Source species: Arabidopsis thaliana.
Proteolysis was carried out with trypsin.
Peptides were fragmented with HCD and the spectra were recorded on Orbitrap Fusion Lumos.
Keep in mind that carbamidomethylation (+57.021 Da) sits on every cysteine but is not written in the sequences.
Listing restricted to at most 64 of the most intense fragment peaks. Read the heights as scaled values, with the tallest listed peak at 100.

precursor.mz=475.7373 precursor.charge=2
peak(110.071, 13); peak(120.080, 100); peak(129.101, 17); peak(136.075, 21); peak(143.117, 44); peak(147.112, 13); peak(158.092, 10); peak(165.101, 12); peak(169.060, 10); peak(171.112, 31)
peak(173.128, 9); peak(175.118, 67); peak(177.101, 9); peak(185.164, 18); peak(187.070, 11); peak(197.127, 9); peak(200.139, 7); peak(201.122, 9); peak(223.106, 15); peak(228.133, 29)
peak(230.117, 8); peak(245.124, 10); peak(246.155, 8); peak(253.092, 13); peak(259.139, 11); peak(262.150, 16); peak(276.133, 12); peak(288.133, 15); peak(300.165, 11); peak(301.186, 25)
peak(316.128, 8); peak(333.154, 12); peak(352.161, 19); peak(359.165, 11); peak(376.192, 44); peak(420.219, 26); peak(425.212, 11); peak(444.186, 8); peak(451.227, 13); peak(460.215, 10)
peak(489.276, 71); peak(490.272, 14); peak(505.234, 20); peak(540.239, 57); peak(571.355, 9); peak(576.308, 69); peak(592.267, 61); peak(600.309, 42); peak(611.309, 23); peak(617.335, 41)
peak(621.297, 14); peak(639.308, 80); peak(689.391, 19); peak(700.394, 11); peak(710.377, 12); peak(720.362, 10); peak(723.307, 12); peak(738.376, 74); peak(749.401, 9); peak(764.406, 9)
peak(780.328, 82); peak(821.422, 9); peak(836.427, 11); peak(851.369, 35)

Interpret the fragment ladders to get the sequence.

A neutral mass of 949.460 Da follows from the precursor at m/z 475.7373 with charge 2+.

y series | from C-terminus | start H2O + H+ (19.018):
y1 175.118: +156.100 = R
y2 262.150: +87.032 = S
y3 376.192: +114.042 = N
y4 489.276: +113.084 = L/I
y5 617.335: +128.059 = Q
y6 764.406: +147.071 = F
y7 821.422: +57.016 = G
Going from the last y ion to the whole peptide (MH+): 129.05 = E

For the matched peptide, EGFQLNSR, the calculated mass is 949.462 Da. The masses do not tell L from I, so that choice is not read from the ladders.

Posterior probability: 0.99
Peak assignments:
mz,ion
120.080,immonium F
158.092,y1-NH3
169.060,b2-H2O
175.118,y1
187.070,b2
245.124,y2-NH3
262.150,y2
300.165,y5-H2O++
316.128,b3-H2O
333.154,internal GFQ
359.165,y3-NH3
376.192,y3
444.186,b4-H2O
489.276,y4
600.309,y5-NH3
617.335,y5
764.406,y6
821.422,y7